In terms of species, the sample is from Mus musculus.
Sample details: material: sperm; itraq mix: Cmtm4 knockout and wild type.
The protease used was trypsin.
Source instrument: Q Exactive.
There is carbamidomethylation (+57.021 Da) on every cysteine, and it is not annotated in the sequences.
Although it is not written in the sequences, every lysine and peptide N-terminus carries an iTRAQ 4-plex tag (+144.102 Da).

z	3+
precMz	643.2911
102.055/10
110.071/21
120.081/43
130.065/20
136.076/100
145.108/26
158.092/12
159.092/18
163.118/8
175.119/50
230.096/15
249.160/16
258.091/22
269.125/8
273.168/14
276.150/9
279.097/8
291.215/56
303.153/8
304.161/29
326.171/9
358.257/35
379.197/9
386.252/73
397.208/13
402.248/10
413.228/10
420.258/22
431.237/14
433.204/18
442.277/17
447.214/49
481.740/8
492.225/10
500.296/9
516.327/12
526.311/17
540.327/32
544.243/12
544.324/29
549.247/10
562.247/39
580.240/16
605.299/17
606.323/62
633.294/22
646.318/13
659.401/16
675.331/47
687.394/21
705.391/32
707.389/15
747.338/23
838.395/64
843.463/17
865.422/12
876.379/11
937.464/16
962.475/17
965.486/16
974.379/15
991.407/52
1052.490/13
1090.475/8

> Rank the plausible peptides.
MGNWNEDVYLEEER
Estimated probability: 0.99

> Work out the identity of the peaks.
immonium E at 102.055, immonium Y at 136.076, tag ion at 145.108, y1-NH3 at 158.092, immonium W at 159.092, y1 at 175.119, b1 at 276.150, y2 at 304.161, y3 at 433.204, b3 at 447.214, y4 at 562.247, a4 at 605.299, b4 at 633.294, y5 at 675.331, b5 at 747.338, y6 at 838.395, b6 at 876.379, y7 at 937.464, b7-NH3 at 974.379, b7 at 991.407, y8 at 1052.490, b8 at 1090.475

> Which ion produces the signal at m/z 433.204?
The ion y3 accounts for m/z 433.204: the last 3 residues (EER), charge 1+.

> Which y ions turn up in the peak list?
y1, y2, y3, y4, y5, y6, y7 and y8.

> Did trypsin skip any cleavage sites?
No site was missed.